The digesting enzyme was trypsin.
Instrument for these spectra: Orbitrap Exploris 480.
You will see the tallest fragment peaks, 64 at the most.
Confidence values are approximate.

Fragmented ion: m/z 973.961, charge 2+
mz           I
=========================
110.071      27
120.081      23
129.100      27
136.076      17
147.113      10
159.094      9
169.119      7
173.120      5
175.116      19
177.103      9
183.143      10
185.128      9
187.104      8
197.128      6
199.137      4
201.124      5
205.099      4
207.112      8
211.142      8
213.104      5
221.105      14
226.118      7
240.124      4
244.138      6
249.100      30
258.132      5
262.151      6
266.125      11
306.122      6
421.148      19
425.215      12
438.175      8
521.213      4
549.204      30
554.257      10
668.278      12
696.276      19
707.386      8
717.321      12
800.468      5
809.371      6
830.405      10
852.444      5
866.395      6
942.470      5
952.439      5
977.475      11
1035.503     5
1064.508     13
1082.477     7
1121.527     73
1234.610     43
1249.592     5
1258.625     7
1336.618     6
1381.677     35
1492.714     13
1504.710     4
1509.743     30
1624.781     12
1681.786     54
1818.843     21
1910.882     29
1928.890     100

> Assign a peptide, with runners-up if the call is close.
QHGDQFLGSFLYEYSR
Conf.: 0.99
Competing matches: none found

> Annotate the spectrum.
1121.527 [y9], 1681.786 [y14], 1234.610 [y10], 1381.677 [y11], 1509.743 [y12], 249.100 [b2-NH3], 549.204 [b5-NH3], 110.071 [immonium H], 120.081 [immonium F], 1818.843 [y15], 421.148 [b4-NH3], 696.276 [b6-NH3], 136.076 [immonium Y], 1492.714 [y12-NH3], 1064.508 [y8], 717.321 [y5], 425.215 [y3], 266.125 [b2], 977.475 [y7], 830.405 [y6], 554.257 [y4], 438.175 [b4], 244.138 [y2-H2O], 306.122 [b3-NH3], 262.151 [y2]